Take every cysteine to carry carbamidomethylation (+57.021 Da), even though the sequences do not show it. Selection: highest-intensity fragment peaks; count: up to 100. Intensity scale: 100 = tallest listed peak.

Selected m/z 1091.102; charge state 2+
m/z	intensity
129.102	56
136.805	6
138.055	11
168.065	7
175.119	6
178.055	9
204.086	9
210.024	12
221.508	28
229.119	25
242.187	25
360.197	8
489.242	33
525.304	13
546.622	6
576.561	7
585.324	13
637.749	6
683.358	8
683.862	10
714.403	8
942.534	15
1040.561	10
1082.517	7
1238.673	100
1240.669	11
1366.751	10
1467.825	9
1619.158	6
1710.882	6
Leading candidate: VELKDQTKPTPLILDEQGR with an M+1 precursor
Conf.: very likely, 90%
Next best: n/a
Modifications: none
Chemical formula: C95H162N26O32
Backbone bonds with an ion: 10 of 18
Taxon: Homo sapiens
Observed mass: 2180.189 Da (M+1 peak)
Fragment assignments: y1 = 175.119, y3 = 360.197, y4 = 489.242, y9 = 1040.561, y11 = 1238.673, y12 = 1366.751, y13 = 1467.825, y15 = 1710.882, b2 = 229.119, b5 = 585.324, b8 = 942.534, int. LK = 242.187

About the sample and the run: Sample source (organism): Homo sapiens. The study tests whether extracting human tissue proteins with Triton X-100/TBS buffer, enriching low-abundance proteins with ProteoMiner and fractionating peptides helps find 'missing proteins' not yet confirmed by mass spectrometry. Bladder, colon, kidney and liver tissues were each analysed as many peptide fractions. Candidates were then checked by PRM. Sample details: material: colon tissue; method: LC-MS/MS, Q Exactive HF. Enzyme used for proteolysis: trypsin. The fragments were produced by HCD.